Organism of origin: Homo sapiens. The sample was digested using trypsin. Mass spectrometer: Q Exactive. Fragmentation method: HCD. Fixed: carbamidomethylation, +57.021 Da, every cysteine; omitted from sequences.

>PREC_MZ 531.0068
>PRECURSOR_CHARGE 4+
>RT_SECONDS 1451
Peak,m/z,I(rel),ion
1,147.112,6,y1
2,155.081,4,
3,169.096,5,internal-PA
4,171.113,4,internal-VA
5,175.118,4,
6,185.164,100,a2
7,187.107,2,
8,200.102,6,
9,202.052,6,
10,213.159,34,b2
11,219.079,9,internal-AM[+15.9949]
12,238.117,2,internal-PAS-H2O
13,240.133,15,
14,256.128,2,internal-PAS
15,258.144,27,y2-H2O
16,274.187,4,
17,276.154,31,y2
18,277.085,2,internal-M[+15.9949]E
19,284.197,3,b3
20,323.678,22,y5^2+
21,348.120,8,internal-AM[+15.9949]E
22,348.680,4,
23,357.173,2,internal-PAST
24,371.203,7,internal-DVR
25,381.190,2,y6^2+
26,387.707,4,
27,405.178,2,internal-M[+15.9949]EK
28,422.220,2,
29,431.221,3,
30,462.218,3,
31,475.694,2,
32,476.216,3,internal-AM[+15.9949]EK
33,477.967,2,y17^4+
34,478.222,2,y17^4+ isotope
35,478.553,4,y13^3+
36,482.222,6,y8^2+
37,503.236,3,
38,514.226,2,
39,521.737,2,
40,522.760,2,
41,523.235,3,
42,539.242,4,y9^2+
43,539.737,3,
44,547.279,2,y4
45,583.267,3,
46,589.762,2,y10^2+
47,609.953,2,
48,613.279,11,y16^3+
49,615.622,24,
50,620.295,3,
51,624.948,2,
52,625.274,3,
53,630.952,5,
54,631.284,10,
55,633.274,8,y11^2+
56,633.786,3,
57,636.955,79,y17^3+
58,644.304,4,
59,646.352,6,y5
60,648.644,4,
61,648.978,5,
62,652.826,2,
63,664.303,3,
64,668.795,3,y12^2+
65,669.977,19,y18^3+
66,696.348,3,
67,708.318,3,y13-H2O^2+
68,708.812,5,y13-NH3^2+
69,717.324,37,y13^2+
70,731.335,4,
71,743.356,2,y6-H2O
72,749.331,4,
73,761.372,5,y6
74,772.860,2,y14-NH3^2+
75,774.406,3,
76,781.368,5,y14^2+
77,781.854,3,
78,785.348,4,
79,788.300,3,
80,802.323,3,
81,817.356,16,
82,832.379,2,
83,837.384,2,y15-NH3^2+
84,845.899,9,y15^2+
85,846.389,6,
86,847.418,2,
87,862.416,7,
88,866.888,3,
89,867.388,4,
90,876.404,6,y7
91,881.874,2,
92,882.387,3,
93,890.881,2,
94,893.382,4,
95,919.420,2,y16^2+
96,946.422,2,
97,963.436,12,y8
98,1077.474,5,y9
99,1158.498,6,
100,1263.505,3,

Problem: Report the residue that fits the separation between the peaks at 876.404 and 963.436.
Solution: Observed 87.032, residue mass 87.032, matched to serine (S).

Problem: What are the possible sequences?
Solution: LVAM[+15.9949]EKPASTNSDDVRDEK
How sure: confident